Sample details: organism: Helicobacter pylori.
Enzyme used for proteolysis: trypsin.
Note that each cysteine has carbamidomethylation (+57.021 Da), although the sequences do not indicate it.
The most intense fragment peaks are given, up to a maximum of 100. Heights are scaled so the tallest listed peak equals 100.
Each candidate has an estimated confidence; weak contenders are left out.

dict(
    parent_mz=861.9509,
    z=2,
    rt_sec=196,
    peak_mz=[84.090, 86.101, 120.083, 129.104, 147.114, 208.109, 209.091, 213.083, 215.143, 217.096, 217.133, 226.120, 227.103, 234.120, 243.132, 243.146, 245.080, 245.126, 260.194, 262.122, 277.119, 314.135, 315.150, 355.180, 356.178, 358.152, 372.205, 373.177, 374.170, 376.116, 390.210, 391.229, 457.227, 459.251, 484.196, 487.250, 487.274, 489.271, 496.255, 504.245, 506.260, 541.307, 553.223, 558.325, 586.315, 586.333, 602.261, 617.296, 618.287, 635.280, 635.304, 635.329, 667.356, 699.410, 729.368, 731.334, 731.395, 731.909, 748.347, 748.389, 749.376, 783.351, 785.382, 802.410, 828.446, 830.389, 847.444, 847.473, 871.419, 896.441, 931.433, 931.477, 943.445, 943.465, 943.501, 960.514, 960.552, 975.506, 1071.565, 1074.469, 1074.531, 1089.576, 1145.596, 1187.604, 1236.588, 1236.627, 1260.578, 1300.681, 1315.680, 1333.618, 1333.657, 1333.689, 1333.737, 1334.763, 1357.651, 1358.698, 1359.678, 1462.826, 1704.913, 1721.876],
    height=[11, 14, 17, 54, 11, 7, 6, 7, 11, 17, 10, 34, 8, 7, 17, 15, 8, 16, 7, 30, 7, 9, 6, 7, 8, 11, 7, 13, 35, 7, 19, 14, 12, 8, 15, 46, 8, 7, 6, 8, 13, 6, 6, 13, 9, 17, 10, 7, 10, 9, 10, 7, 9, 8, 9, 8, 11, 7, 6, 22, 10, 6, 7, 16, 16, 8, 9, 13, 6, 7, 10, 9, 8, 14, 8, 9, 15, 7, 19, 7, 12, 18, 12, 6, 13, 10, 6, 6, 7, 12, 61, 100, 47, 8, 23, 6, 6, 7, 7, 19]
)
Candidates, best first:
1) FNKPFELVLEDMLK: 99%
Molecular formula: C81H127N17O22S
Theoretical neutral mass: 1721.9062 Da
Error: -11.0 ppm
Backbone bonds with an ion: 11 of 13
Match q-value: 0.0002
Peaks accounted for: 120.083 -> immonium F, 147.114 -> y1, 234.120 -> a2, 260.194 -> y2, 262.122 -> b2, 372.205 -> b3-H2O, 374.170 -> internal-PFE, 376.116 -> internal-EDM, 390.210 -> b3, 457.227 -> internal-VLED, 487.250 -> internal-PFEL, 487.274 -> b4, 489.271 -> internal-FELV, 506.260 -> y4, 617.296 -> y5-H2O, 618.287 -> y5-NH3, 635.304 -> y5, 667.356 -> y11^2, 699.410 -> internal-PFELVL, 731.395 -> y12^2, 748.389 -> y6, 847.473 -> y7, 943.501 -> y8-NH3, 960.552 -> y8, 1071.565 -> y9-H2O, 1089.576 -> y9, 1315.680 -> b11-NH3, 1333.689 -> y11